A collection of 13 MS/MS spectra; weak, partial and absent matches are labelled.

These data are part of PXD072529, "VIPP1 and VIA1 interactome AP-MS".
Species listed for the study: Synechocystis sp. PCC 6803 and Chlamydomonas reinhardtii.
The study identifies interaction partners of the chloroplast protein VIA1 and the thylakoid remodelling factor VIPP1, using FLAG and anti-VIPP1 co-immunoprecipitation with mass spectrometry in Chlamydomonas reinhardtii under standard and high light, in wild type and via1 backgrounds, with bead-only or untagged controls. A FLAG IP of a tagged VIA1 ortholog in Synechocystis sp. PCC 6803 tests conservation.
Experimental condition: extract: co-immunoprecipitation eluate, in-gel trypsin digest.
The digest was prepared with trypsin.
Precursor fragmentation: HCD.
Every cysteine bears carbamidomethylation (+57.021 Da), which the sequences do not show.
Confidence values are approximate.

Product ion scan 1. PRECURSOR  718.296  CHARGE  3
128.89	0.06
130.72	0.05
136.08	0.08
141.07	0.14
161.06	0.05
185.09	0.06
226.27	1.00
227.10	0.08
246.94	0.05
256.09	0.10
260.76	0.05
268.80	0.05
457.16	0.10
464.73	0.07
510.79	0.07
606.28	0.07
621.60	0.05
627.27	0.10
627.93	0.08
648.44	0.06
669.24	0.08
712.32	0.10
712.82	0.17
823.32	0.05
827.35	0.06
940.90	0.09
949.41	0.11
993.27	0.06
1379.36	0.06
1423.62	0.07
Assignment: GTDPEDDPDYVDDKFCHK
Match confidence: 60%
Lower-ranked matches: none close
Measured neutral mass: 2151.866 Da
Fragment assignments:
- 712.82: y11++ isotope
- 141.07: b2-H2O+
- 949.41: y7+
- 457.16: internal DPED
- 627.27: y15+++
- 256.09: b3-H2O+
- 712.32: y11++
- 136.08: immonium Y
- 669.24: internal PEDDPD
- 1423.62: y11+
- 606.28: y9++
- 827.35: y13++

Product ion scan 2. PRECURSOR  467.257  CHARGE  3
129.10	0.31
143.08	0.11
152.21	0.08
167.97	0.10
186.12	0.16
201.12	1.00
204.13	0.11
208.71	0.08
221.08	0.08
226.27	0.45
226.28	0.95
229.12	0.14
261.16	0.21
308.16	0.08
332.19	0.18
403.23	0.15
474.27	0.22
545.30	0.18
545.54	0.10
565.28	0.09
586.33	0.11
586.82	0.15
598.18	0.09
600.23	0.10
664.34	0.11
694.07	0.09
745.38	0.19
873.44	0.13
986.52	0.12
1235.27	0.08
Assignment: DLGKLQAEAAAAGGK
Match confidence: 99%
Lower-ranked matches: none close
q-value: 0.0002
Measured neutral mass: 1398.749 Da
Fragment assignments:
- 201.12: a2+
- 129.10: y1-H2O+
- 474.27: y6+
- 261.16: y3+
- 745.38: y9+
- 332.19: y4+
- 545.30: y7+
- 186.12: y2-H2O+
- 586.82: y13++ isotope
- 403.23: y5+
- 229.12: b2+
- 873.44: y10+
- 986.52: y11+
- 204.13: y2+
- 143.08: internal AA
- 586.33: y13++

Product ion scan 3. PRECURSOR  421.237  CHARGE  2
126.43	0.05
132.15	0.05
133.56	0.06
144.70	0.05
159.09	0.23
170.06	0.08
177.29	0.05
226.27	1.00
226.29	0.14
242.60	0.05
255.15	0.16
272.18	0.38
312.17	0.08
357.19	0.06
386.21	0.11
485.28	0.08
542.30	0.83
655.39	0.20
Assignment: WIGVGPGR
Match confidence: 99%
Lower-ranked matches: none close
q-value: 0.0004
Measured neutral mass: 840.459 Da
Fragment assignments:
- 542.30: y6+
- 272.18: a2+
- 159.09: immonium W
- 655.39: y7+
- 386.21: y4+
- 485.28: y5+
- 312.17: y3-NH3+
- 357.19: b3+

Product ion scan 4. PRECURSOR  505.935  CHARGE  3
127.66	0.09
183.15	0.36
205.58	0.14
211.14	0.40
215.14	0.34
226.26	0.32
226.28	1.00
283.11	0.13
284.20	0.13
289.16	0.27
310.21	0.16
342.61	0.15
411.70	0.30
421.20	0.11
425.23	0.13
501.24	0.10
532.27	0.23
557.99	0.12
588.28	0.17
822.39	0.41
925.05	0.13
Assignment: LEPLVAAPHSPDNR
Match confidence: 90%
Lower-ranked matches: none close
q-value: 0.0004
Measured neutral mass: 1514.783 Da
Fragment assignments:
- 822.39: y7+
- 215.14: a2+
- 411.70: y7++
- 289.16: y2+
- 532.27: y10++
- 588.28: y5+
- 310.21: internal PLV
- 284.20: internal LVA
- 425.23: y12+++
- 501.24: y4+

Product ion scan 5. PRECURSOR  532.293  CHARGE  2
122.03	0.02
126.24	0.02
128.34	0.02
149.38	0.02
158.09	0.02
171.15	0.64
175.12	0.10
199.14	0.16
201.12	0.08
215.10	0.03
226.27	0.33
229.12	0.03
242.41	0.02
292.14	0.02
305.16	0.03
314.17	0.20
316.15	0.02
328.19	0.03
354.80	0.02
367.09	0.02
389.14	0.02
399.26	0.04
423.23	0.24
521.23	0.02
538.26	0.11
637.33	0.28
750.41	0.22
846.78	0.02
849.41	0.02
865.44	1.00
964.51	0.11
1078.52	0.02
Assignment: VVDLGGTFAGK
Match confidence: 90%
Lower-ranked matches: none close
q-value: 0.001
Measured neutral mass: 1062.571 Da
Fragment assignments:
- 865.44: y9+
- 171.15: a2+
- 637.33: y7+
- 750.41: y8+
- 314.17: b3+
- 199.14: b2+
- 964.51: y10+
- 201.12: internal DL-CO
- 215.10: internal VD
- 328.19: internal VDL
- 229.12: internal DL

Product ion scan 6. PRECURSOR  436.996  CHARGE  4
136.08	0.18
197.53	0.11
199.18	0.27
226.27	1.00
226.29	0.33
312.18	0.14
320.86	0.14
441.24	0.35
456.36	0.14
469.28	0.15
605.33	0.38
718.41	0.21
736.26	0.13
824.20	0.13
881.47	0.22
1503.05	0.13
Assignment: LLAGNPGAAVYLGHVHR
Match confidence: 90%
Lower-ranked matches: none close
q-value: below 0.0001
Measured neutral mass: 1743.955 Da
Fragment assignments:
- 605.33: y5+
- 441.24: y7++
- 199.18: a2+
- 881.47: y7+
- 718.41: y6+
- 136.08: immonium Y
- 469.28: b5+
- 312.18: y2+

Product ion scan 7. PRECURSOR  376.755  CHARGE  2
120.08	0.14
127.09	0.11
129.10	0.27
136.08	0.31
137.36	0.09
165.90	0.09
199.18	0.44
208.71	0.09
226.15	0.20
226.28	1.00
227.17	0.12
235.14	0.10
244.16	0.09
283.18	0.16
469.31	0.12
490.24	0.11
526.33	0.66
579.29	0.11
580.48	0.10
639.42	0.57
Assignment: ILGPKPK
Match confidence: 98%
Lower-ranked matches: none close
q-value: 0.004
Measured neutral mass: 751.495 Da
Fragment assignments:
- 526.33: y5+
- 639.42: y6+
- 199.18: a2+
- 129.10: y1-H2O+
- 226.15: y2-H2O+
- 283.18: internal GPK
- 469.31: y4+
- 227.17: b2+
- 244.16: y2+

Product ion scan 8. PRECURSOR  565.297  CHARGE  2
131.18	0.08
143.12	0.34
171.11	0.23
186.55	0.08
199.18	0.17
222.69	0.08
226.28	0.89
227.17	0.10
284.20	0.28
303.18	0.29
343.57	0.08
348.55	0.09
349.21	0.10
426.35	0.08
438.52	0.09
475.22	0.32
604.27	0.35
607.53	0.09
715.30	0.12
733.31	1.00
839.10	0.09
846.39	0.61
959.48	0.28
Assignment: GLLLEEGDGAR
Match confidence: 99%
Lower-ranked matches: none close
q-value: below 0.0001
Measured neutral mass: 1128.579 Da
Fragment assignments:
- 733.31: y7+
- 846.39: y8+
- 604.27: y6+
- 143.12: a2+
- 475.22: y5+
- 303.18: y3+
- 959.48: y9+
- 284.20: b3+
- 171.11: b2+
- 199.18: internal LL-CO
- 715.30: y7-H2O+
- 227.17: internal LL

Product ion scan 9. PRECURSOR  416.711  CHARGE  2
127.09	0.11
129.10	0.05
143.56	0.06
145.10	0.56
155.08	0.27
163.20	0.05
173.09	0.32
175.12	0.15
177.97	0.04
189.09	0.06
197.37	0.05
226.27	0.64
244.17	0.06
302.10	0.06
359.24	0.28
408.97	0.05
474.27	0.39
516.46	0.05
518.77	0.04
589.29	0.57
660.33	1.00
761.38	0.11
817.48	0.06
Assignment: ATADDALR
Match confidence: 99%
Lower-ranked matches: none close
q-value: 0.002
Measured neutral mass: 831.407 Da
Fragment assignments:
- 660.33: y6+
- 589.29: y5+
- 145.10: a2+
- 474.27: y4+
- 173.09: b2+
- 359.24: y3+
- 155.08: b2-H2O+
- 175.12: y1+
- 761.38: y7+
- 302.10: internal ADD

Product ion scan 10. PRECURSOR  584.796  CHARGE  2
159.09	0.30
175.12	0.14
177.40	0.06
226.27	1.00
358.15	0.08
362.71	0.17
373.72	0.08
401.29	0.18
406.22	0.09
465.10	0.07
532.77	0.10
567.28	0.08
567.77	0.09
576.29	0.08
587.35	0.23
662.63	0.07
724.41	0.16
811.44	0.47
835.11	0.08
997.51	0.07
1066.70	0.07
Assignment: NGWSHADLLR
Match confidence: 99%
Lower-ranked matches: none close
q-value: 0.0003
Measured neutral mass: 1167.577 Da
Fragment assignments:
- 811.44: y7+
- 159.09: immonium W
- 587.35: y5+
- 401.29: y3+
- 362.71: y6++
- 724.41: y6+
- 175.12: y1+
- 406.22: y7++
- 576.29: parent-NH3++
- 358.15: b3+
- 997.51: y8+

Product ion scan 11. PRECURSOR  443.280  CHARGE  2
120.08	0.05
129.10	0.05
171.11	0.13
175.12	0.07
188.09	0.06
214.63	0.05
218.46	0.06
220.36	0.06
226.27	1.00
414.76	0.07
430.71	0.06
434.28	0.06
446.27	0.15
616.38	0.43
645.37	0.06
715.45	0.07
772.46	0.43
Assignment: IGVGLTLGR
Match confidence: 99%
Lower-ranked matches: none close
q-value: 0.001
Measured neutral mass: 884.545 Da
Fragment assignments:
- 772.46: y8+
- 616.38: y6+
- 446.27: y4+
- 171.11: b2+
- 175.12: y1+
- 715.45: y7+
- 434.28: parent-H2O++
- 214.63: y4-H2O++

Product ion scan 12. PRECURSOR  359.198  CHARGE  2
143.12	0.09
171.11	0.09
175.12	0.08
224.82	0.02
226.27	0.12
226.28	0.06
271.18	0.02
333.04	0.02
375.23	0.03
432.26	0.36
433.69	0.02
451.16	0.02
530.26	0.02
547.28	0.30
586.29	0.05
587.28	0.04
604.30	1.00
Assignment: LGDGSLR
Match confidence: 99%
Lower-ranked matches: none close
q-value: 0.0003
Measured neutral mass: 716.381 Da
Fragment assignments:
- 604.30: y6+
- 432.26: y4+
- 547.28: y5+
- 143.12: a2+
- 171.11: b2+
- 175.12: y1+
- 586.29: y6-H2O+
- 587.28: y6-NH3+
- 375.23: y3+
- 530.26: y5-NH3+
- 271.18: y2-NH3+

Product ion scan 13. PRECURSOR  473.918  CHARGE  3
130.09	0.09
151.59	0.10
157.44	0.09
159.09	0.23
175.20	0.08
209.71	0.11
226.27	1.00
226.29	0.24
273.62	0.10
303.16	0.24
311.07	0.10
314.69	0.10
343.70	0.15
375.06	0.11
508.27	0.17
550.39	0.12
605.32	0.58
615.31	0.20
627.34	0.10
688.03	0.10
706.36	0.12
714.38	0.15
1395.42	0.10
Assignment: TDRELVTPWFR
Match confidence: 90%
Lower-ranked matches: none close
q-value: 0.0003
Measured neutral mass: 1418.732 Da
Fragment assignments:
- 605.32: y4+
- 303.16: y4++
- 159.09: immonium W
- 615.31: b5+
- 508.27: y3+
- 714.38: b6+
- 706.36: y5+